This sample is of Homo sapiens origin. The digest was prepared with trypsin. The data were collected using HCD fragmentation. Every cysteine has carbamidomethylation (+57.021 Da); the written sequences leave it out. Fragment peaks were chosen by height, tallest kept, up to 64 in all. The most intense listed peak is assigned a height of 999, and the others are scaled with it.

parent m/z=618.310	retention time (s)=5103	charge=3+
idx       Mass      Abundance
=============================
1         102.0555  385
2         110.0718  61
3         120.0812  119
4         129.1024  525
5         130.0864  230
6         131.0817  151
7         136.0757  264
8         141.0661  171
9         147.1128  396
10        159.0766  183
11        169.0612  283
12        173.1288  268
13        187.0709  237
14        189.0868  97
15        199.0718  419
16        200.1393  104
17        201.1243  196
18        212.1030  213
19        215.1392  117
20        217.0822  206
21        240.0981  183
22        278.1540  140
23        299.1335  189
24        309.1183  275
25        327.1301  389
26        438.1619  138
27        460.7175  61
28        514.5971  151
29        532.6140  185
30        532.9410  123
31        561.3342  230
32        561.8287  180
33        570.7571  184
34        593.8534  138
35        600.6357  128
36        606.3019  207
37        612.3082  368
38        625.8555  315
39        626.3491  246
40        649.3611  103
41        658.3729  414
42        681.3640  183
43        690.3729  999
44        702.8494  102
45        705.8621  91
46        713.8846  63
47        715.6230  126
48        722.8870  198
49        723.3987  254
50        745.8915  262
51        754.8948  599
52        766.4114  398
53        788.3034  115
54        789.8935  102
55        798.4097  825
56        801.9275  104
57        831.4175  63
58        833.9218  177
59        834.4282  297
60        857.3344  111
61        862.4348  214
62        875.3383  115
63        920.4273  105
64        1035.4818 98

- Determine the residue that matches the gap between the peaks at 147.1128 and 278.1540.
  Taking the difference yields 131.0412, in agreement with methionine (M), residue mass 131.0405.

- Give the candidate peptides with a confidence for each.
  EGASEEEIRLSKM(ox)VMK [0.98]

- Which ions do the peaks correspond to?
  147.1128 y1, 278.1540 y2, 561.3342 y9 2+, 625.8555 y10 2+, 690.3729 y11 2+, 754.8948 y12 2+, 798.4097 y13 2+, 833.9218 y14 2+, 862.4348 y15 2+, 187.0709 b2, 129.1024 y1-H2O, 130.0864 y1-NH3, 593.8534 y10-CH4SO 2+, 658.3729 y11-CH4SO 2+, 681.3640 y11-H2O 2+, 745.8915 y12-H2O 2+, 766.4114 y13-CH4SO 2+, 789.8935 y13-NH3 2+, 801.9275 y14-CH4SO 2+, 169.0612 b2-H2O, 240.0981 b3-H2O, 327.1301 b4-H2O, 102.0555 a1, 159.0766 a2, 612.3082 prec-H2O 3+, 173.1288 LS-CO internal, 189.0868 SE-CO internal, 199.0718 SE-H2O internal, 201.1243 LS internal, 217.0822 SE internal, 834.4282 y14 2+ M+1

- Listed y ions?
  y1, y2, y9, y10, y11, y12, y13, y14 and y15.

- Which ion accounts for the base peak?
  m/z 690.3729 is due to y11 2+, that is, the last 11 residues (EEIRLSKMVMK), charge 2+.

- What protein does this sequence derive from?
  Liver carboxylesterase 1 (CES1, P23141), residues 483 to 498.

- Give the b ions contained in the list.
  b2.